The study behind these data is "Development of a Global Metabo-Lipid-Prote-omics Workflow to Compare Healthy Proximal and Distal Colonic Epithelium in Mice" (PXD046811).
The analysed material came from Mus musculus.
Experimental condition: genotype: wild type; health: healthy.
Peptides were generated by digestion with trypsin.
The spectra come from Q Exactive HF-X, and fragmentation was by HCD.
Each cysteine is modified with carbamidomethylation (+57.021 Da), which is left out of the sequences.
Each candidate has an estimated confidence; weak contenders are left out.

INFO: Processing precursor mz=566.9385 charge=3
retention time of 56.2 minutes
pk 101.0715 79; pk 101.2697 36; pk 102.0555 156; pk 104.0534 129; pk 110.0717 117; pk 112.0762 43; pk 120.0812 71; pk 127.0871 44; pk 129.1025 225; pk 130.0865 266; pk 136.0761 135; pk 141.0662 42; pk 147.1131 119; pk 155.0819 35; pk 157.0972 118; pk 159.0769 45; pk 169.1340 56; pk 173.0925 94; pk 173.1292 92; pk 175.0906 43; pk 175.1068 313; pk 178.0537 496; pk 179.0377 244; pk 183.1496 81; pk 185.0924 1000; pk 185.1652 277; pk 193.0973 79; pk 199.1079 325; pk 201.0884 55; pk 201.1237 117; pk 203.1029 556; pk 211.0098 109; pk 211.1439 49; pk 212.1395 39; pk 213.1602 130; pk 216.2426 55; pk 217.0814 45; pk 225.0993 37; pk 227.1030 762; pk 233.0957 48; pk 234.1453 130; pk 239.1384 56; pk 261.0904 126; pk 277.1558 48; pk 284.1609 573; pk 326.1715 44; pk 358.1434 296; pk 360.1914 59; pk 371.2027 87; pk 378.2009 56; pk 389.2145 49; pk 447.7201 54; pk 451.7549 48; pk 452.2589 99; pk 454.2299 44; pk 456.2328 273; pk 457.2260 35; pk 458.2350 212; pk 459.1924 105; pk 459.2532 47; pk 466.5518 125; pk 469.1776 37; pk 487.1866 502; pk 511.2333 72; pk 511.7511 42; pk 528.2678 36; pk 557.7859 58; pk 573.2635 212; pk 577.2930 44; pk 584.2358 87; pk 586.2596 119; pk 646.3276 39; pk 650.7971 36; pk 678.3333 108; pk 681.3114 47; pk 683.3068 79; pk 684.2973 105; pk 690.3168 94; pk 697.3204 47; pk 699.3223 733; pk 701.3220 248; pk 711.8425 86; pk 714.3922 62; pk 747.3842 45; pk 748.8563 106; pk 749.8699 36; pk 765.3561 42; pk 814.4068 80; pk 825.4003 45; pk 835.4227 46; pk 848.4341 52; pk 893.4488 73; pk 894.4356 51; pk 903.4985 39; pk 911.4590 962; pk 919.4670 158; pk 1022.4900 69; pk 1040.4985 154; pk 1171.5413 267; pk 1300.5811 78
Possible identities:
  TTVPEMEPLQDSHSK | 0.99
Modified residues: none | Formula: C71H115N19O27S | Calculated monoisotopic mass: 1697.7931 Da | Intensity explained: 72% | Source protein: Peripherin (Prph, P15331) | Location: 425-439 | Species: Mus musculus | Stretches of unproven order: none
Marked peaks:
y1: 147.1131
y2: 234.1453
y3: 371.2027
y4: 458.2350
y5: 573.2635
y6: 701.3220
y7: 814.4068
y8: 911.4590
y8²⁺: 456.2328
y9: 1040.4985
y10: 1171.5413
y11: 1300.5811
y11²⁺: 650.7971
y12²⁺: 699.3223
y12³⁺: 466.5518
y13²⁺: 748.8563
b2: 203.1029
b5: 528.2678
y1-H2O: 129.1025
y1-NH3: 130.0865
y6-H2O: 683.3068
y6-NH3: 684.2973
y8-H2O: 893.4488
y8-NH3: 894.4356
y8-NH3²⁺: 447.7201
y9-H2O: 1022.4900
y9-H2O²⁺: 511.7511
y12-H2O²⁺: 690.3168
b2-H2O: 185.0924
b3-H2O: 284.1609
a2: 175.1068
TV-CO internal: 173.1292
PL-CO internal: 183.1496
PE-CO internal: 199.1079
TV internal: 201.1237
PL internal: 211.1439
SH internal: 225.0993
PE internal: 227.1030
EM-CO internal: 233.0957
EM internal: 261.0904
VPE internal: 326.1715
PEM internal: 358.1434
PLQD internal: 454.2299
PEME internal: 487.1866
PEMEP internal: 584.2358
PEMEPL internal: 697.3204
immonium Q: 101.0715
immonium E: 102.0555
immonium M: 104.0534
immonium H: 110.0717